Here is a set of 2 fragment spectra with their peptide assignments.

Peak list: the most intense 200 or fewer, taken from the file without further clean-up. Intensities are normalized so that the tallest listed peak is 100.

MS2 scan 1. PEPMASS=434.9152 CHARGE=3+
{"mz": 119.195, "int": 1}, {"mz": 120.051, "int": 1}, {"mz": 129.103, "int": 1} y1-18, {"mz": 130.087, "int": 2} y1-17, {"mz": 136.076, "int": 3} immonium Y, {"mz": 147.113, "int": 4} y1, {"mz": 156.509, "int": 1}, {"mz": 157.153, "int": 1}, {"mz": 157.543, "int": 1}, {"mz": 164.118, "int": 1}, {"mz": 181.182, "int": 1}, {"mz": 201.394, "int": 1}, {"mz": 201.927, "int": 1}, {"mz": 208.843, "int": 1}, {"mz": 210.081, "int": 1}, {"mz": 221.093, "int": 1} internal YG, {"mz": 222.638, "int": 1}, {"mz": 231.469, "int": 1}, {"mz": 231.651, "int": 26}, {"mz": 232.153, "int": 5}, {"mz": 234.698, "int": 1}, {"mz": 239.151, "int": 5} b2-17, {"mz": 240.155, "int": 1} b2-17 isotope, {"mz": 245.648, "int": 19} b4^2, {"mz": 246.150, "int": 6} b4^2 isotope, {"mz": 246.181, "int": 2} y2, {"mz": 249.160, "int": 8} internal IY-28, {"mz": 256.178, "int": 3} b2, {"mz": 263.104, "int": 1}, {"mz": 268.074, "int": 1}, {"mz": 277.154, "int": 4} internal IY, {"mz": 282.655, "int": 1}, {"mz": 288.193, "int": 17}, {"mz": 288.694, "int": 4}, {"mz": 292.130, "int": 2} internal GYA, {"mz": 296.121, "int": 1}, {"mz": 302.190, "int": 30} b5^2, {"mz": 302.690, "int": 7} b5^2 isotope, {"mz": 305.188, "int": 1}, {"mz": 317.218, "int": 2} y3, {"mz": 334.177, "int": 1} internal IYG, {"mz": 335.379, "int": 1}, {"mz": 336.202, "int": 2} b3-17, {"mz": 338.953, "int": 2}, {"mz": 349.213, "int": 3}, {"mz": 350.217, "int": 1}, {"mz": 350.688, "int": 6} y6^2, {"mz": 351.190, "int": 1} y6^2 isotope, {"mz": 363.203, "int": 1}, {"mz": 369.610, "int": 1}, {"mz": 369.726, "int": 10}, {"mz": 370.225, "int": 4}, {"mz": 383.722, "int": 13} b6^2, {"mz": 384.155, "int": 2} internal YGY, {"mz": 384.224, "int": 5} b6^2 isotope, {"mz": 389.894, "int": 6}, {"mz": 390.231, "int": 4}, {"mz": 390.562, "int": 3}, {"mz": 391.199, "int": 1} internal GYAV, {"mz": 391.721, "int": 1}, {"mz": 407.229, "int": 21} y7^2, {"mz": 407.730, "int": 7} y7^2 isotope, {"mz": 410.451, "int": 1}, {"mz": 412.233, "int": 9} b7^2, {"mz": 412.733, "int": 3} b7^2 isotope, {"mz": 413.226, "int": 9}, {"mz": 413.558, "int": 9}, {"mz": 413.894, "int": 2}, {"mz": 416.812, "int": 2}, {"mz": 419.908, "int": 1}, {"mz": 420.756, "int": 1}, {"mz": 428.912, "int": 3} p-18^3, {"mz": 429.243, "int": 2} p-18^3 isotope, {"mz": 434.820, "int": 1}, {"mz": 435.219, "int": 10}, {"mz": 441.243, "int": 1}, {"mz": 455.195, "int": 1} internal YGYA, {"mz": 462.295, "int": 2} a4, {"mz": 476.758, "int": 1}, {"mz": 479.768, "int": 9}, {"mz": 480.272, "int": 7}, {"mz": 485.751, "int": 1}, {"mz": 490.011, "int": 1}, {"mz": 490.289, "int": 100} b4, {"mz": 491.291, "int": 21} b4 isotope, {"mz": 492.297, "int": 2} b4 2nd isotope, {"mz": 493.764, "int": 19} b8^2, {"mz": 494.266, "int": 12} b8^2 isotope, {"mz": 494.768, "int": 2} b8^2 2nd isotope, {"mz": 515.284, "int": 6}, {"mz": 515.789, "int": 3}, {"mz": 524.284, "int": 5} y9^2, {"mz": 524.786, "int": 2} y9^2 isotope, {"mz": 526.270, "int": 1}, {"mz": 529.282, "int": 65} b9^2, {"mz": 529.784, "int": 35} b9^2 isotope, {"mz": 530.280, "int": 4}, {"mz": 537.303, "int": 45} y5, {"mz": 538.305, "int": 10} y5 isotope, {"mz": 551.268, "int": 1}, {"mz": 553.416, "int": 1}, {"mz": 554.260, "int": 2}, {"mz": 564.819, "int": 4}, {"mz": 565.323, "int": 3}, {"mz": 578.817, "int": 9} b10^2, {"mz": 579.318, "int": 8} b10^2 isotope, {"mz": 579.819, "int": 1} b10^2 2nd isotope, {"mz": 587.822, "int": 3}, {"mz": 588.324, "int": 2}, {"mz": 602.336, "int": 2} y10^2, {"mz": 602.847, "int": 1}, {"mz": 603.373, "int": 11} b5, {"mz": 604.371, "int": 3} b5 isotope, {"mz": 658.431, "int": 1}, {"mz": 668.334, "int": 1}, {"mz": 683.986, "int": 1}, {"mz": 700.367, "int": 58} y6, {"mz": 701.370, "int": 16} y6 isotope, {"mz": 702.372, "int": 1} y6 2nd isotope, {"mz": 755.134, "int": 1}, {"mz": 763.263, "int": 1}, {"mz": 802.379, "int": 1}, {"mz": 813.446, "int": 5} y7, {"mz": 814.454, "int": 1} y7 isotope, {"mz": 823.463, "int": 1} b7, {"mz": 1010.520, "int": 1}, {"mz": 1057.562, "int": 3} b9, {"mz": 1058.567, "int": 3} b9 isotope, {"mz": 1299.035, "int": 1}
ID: VRPHIYGYAVK (prob. 99%)
Mods: none
Chemical formula: C62H95N17O14
Protein's organism: Homo sapiens

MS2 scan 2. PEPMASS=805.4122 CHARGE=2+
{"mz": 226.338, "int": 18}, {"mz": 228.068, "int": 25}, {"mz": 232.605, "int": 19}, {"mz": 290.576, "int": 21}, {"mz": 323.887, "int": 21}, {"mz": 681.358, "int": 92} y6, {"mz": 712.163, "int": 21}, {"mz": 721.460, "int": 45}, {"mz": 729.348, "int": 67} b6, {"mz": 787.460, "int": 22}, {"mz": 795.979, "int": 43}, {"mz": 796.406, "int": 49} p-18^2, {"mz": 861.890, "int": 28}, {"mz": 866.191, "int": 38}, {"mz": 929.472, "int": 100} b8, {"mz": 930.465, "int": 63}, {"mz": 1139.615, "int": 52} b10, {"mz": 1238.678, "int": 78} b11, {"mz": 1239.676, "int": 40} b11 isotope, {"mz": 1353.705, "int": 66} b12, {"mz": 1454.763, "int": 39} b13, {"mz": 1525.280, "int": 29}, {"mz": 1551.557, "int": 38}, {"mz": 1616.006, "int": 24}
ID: RETNLDSLPLVDTH (prob. 90%)
Mods: none
Chemical formula: C68H112N20O25
Protein's organism: Homo sapiens

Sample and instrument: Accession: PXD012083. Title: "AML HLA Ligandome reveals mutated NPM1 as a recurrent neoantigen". The sample analysed here came from Homo sapiens. Sample details: material: peripheral blood mononuclear cells; clinical group: acute myeloid leukemia; extract: HLA-bound peptides (immunoprecipitation). Data were acquired on peptides that had not been treated with a protease. Fragment ions were generated by CID.